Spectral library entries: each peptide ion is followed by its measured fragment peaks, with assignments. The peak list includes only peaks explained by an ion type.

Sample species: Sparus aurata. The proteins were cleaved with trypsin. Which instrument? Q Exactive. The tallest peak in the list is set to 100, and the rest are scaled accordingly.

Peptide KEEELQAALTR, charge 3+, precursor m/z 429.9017
(101.0709 62) immonium Q
(102.0548 13) immonium E
(115.0863 9) int. AA-CO
(143.0808 7) int. AA
(158.0916 8) y1-NH3
(175.1181 46) y1
(187.1432 12) int. LT-CO
(197.1275 16) int. LT-H2O
(215.1379 12) int. LT
(240.1329 12) b2-H2O
(241.0804 6) int. EE-H2O
(258.1435 13) b2
(259.0912 6) int. EE
(259.1385 21) y2-NH3
(276.1653 34) y2
(321.1884 12) y6-H2O(2+)
(369.1747 7) b3-H2O
(372.2197 9) y3-NH3
(387.1854 7) b3
(388.1328 6) int. EEE
(389.2486 57) y3
(460.2853 70) y4
(498.2166 14) b4-H2O
(516.2275 45) b4
(531.3223 100) y5
(601.3157 10) a5
(611.3002 10) b5-H2O
(629.3107 34) b5
(642.3533 30) y6-NH3
(659.3799 11) y6
(757.3672 9) b6
Confidence: 0.99